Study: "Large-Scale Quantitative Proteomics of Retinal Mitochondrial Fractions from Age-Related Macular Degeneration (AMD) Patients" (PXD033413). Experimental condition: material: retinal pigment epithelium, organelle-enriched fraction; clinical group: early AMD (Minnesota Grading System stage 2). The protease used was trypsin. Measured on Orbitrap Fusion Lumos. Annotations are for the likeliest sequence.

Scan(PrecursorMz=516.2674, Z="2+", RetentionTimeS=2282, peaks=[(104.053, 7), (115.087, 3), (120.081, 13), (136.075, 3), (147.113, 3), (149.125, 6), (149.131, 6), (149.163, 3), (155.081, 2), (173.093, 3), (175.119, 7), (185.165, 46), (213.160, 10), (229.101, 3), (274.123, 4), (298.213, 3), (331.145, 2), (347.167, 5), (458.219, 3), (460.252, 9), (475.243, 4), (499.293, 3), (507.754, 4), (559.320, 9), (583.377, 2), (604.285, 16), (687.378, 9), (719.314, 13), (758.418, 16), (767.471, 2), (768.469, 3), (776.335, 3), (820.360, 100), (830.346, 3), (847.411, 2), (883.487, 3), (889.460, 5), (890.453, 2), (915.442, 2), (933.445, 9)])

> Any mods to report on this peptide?
The answer is no.

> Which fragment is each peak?
175.119 is y1, 347.167 is y3, 460.252 is y4, 559.320 is y5, 687.378 is y6, 758.418 is y7, 889.460 is y8, 274.123 is b3, 115.087 is a2, 507.754 is parent-NH3^2+, 331.145 is MAQ internal, 104.053 is immonium M

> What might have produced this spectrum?
AAMAQVIGDR
Match probability: 99%
Alternatives: none
Probable second peptide in the scan: VITDENWR [z=2] - 213.160 is b2, 475.243 is y3, 604.285 is y4, 719.314 is y5, 820.360 is y6, 933.445 is y7